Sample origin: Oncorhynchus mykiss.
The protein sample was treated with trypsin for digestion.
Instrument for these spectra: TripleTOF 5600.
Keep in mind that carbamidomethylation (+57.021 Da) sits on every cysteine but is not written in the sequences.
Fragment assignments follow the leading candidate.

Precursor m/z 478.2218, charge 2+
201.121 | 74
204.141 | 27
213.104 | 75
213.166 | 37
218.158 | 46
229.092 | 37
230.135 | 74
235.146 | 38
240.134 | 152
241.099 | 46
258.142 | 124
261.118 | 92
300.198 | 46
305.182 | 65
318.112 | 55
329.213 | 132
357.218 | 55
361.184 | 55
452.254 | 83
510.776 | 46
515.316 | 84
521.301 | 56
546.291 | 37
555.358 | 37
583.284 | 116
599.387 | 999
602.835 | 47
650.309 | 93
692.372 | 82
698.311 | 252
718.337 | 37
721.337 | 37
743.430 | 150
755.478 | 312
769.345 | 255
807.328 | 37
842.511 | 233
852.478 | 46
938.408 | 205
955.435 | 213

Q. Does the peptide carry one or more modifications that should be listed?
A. No, none.

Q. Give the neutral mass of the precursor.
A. A neutral mass of 954.429 Da follows from (m/z − 1.00728) × 2.

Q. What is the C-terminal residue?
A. It is lysine (K).

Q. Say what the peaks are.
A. 769.35 y7 | 698.31 y6 | 583.28 y5 | 452.25 y4 | 201.12 y2-17 | 305.18 y3

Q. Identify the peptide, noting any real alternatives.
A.
1. WADMFSAK (prob. 99%)

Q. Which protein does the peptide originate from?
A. Solute carrier family 35 member F6 (LOC110529420, A0A060WCK3), residues 27 to 34 (shared; other genes: 1).

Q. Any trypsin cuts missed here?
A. It has none.

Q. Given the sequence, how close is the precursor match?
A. Compared with the calculated m/z (478.2207), the error amounts to +2.2 ppm.

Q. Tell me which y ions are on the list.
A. y3, y4, y5, y6 and y7.